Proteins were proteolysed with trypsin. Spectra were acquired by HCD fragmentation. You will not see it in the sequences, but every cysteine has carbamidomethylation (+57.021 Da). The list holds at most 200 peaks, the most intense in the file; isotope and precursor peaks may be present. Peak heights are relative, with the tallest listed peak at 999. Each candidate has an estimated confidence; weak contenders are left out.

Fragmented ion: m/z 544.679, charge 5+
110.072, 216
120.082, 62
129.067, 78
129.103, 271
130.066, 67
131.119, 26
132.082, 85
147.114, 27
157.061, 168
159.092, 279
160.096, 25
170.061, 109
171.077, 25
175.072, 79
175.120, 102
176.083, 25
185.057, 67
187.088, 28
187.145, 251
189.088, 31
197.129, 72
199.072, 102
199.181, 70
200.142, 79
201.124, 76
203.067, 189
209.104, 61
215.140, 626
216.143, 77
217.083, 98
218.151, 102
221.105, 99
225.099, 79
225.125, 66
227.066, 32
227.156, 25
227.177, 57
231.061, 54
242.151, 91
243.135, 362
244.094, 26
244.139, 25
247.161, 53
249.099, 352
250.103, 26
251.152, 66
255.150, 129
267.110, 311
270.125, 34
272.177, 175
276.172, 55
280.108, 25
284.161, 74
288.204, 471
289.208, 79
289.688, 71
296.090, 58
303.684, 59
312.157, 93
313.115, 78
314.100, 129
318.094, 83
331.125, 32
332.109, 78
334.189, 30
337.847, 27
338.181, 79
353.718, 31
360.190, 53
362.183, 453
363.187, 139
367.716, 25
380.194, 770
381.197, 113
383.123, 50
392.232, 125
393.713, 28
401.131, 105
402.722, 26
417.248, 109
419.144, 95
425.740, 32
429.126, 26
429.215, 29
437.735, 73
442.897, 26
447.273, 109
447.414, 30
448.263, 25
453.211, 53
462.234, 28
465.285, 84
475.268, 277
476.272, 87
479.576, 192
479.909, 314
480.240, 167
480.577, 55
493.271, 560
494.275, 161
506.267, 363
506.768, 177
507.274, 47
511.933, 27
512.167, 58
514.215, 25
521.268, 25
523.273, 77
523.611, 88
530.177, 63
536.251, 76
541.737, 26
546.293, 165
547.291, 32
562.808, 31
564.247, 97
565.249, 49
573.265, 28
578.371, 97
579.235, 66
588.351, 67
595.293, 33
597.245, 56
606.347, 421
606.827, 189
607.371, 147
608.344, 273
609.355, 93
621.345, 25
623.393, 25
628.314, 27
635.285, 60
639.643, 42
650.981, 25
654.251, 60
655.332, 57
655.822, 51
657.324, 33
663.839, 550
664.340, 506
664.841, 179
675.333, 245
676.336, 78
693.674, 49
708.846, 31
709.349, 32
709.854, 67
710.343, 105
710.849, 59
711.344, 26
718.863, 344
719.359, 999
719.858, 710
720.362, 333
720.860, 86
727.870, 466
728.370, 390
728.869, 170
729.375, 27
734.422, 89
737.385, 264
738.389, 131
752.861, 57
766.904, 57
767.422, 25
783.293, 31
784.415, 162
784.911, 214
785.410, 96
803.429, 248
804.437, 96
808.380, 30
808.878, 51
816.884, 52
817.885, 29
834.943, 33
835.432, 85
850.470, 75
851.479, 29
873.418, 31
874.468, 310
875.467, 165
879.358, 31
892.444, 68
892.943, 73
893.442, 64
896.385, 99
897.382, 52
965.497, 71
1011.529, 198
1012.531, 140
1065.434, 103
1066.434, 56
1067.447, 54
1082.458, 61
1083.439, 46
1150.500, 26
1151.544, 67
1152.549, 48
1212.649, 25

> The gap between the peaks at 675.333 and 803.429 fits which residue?
Gap of 128.096 observed, consistent with residue mass 128.095 for lysine (K).

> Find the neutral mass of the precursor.
By the relation M = (m/z − 1.00728) × 5, M is 2718.359 Da.

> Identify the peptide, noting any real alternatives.
* EHLLLQSDDTIQDSLHAKEEELR [0.99]

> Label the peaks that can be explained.
Imm-H = 110.07, int SD-CO = 175.07, y1 = 175.12, int SD-H2O = 185.06, int TI-CO = 187.15, int DT-CO = 189.09, int TI-H2O = 197.13, int DT-H2O = 199.07, int LL-CO = 199.18, int AK = 200.14, int SL = 201.12, int SD = 203.07, int HA = 209.10, int TI = 215.14, int TI isotope = 216.14, int DT = 217.08, int EL-H2O = 225.13, int LL = 227.18, int DD = 231.06, int LQ = 242.15, int EL = 243.14, int QD = 244.09, int EL isotope = 244.14, b2-H2O = 249.10, b2-H2O isotope = 250.10, int HL = 251.15, b2 = 267.11, y2 = 288.20, y2 isotope = 289.21, b5++ = 303.68, int QSD-H2O = 313.12, int DDT-H2O = 314.10, int SDD = 318.09, int QSD = 331.13, int DDT = 332.11, y8+++ = 337.85, int SLH = 338.18, b3-H2O = 362.18, b3-H2O isotope = 363.19, b6++ = 367.72, b3 = 380.19, b3 isotope = 381.20, b7-NH3++ = 402.72, y3 = 417.25, int SDDT = 419.14, y7++ = 437.74, y11+++ = 442.90, int DSLH = 453.21, b4-H2O = 475.27, b4-H2O isotope = 476.27, y8++ = 506.27, y8++ isotope = 506.77, y8++ 2nd isotope = 507.27, y13+++ = 523.27, y13+++ isotope = 523.61, y4 = 546.29, y9++ = 562.81, b5-H2O = 588.35, y11-NH3++ = 655.33, y5-H2O = 657.32, y11++ = 663.84, y11++ isotope = 664.34, y11++ 2nd isotope = 664.84, y5 = 675.33, y5 isotope = 676.34, y12-H2O++ = 718.86, y12-NH3++ = 719.36, y12-NH3++ isotope = 719.86, y12-NH3++ 2nd isotope = 720.36, y12-NH3++ 3rd isotope = 720.86, y12++ = 727.87, y12++ isotope = 728.37, y12++ 2nd isotope = 728.87, y12++ 3rd isotope = 729.38, b6 = 734.42, y13++ = 784.42, y13++ isotope = 784.91, y13++ 2nd isotope = 785.41, y6 = 803.43, y6 isotope = 804.44, y14++ = 834.94, y7 = 874.47, y7 isotope = 875.47, y15++ = 892.44, y15++ isotope = 892.94, y15++ 2nd isotope = 893.44, y8 = 1011.53, y8 isotope = 1012.53

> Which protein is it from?
Outer dynein arm-docking complex subunit 3 (ODAD3, A5D8V7), residues 325 to 347.

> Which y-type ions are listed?
y1, y2, y3, y4, y5, y6, y7, y8, y9, y11, y12, y13, y14 and y15.